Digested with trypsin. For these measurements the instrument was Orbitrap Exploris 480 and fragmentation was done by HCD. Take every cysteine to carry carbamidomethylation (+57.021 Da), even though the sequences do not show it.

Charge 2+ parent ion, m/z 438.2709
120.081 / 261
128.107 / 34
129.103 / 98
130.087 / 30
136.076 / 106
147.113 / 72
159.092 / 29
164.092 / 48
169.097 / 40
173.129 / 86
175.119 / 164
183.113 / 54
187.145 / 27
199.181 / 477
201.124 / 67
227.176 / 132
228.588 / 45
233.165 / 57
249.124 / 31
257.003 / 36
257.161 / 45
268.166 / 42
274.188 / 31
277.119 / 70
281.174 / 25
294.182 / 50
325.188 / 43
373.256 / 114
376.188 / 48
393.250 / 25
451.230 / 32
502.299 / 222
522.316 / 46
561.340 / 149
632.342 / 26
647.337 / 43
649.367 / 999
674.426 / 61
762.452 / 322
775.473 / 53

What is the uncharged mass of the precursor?
From (m/z − 1.00728) × 2 we get 874.527 Da.

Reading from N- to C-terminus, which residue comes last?
Arginine, R.

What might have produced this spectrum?
ILFEVVR
Conf.: high

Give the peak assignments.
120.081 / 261 F immonium
128.107 / 34 unassigned
129.103 / 98 unassigned
130.087 / 30 unassigned
136.076 / 106 unassigned
147.113 / 72 unassigned
159.092 / 29 unassigned
164.092 / 48 unassigned
169.097 / 40 unassigned
173.129 / 86 unassigned
175.119 / 164 y1
183.113 / 54 unassigned
187.145 / 27 unassigned
199.181 / 477 a2
201.124 / 67 unassigned
227.176 / 132 b2
228.588 / 45 unassigned
233.165 / 57 unassigned
249.124 / 31 FE-CO internal
257.003 / 36 unassigned
257.161 / 45 y2-NH3
268.166 / 42 unassigned
274.188 / 31 y2
277.119 / 70 FE internal
281.174 / 25 unassigned
294.182 / 50 unassigned
325.188 / 43 y5++
373.256 / 114 y3
376.188 / 48 FEV internal
393.250 / 25 unassigned
451.230 / 32 unassigned
502.299 / 222 y4
522.316 / 46 unassigned
561.340 / 149 unassigned
632.342 / 26 y5-NH3
647.337 / 43 unassigned
649.367 / 999 y5
674.426 / 61 unassigned
762.452 / 322 y6
775.473 / 53 unassigned